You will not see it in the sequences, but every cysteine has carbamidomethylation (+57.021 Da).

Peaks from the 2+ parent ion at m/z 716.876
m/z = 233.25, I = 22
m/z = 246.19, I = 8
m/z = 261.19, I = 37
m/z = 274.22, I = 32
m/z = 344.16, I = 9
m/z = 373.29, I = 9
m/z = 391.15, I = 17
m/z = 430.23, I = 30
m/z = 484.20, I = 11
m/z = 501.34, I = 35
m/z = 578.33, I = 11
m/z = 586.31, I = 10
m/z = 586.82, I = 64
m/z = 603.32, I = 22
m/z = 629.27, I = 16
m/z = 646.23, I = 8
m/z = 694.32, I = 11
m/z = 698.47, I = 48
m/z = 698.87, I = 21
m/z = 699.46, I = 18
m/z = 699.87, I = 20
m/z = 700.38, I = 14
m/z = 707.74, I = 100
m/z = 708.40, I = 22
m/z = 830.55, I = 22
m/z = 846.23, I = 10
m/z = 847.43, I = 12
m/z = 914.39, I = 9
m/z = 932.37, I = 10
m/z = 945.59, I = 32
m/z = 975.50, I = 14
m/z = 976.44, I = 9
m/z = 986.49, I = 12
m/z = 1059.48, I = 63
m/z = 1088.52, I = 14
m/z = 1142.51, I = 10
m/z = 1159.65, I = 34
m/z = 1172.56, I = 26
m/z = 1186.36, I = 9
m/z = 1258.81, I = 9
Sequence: IFINDNSQAGVVR
Reliability: very strong
Monoisotopic mass: 1431.7470 Da | Backbone bonds with an ion: 10 of 12 | Residues the ladder does not order: I1-F2, N6-S7
Fragment ions: 707.74 p-H2O++, 586.82 y_11++, 1059.48 y_10, 261.19 b_2, 501.34 y_5, 1159.65 b_11, 945.59 y_9, 274.22 y_2, 430.23 y_4, 1172.56 y_11, 603.32 b_5, 830.55 y_8, 233.25 a_2, 629.27 y_6, 975.50 a_9, 986.49 b_9-NH3, 586.31 b_5-NH3, 1142.51 b_11-NH3, 932.37 b_8, 1258.81 b_12, 914.39 b_8-H2O, 373.29 y_3

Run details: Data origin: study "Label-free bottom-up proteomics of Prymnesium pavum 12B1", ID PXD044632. Material from Prymnesium parvum was analysed. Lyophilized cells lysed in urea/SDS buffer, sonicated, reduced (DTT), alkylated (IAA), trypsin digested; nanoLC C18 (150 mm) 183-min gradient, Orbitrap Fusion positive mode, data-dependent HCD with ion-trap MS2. Sample details: strain: 12B1; material: lyophilized cell pellet; extract: tryptic peptides (urea/SDS lysate). Digested with trypsin. Spectra were recorded on Orbitrap Fusion using CID fragmentation. Fragment m/z values are accurate only to about 0.5.